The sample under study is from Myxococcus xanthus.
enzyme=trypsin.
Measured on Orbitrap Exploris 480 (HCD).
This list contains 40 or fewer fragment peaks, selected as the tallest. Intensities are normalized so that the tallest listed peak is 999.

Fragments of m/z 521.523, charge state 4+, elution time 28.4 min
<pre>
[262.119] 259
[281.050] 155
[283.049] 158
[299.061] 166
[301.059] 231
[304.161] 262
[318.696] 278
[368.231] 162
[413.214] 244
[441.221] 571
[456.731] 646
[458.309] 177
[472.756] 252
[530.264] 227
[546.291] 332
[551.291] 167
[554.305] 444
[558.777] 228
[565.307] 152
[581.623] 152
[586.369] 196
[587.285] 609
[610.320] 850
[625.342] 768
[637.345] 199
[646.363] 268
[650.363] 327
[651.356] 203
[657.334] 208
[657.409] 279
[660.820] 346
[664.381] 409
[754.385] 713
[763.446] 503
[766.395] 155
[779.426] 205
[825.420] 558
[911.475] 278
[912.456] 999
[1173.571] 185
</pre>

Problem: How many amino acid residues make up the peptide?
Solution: The peptide has 20 residues.

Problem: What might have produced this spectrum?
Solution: IGAVHSVVFGGFSAEALHER
ID confidence: confident

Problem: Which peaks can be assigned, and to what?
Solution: {"y2": 304.161, "y3": 441.221, "y4": 554.305, "y5": 625.342, "y6": 754.385, "y7": 825.420, "y7²⁺": 413.214, "y8": 912.456, "y8²⁺": 456.731, "y9²⁺": 530.264, "y10²⁺": 558.777, "y11": 1173.571, "y11²⁺": 587.285, "y12²⁺": 660.820, "y16³⁺": 581.623, "y19³⁺": 657.334, "b6": 565.307, "b7": 664.381, "b8": 763.446, "b7-H2O": 646.363, "int FGG": 262.119}

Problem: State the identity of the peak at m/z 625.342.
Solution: The ion observed at m/z 625.342 is y5. It represents the last 5 residues (ALHER), charge 1+.

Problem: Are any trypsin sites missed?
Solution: No missed sites.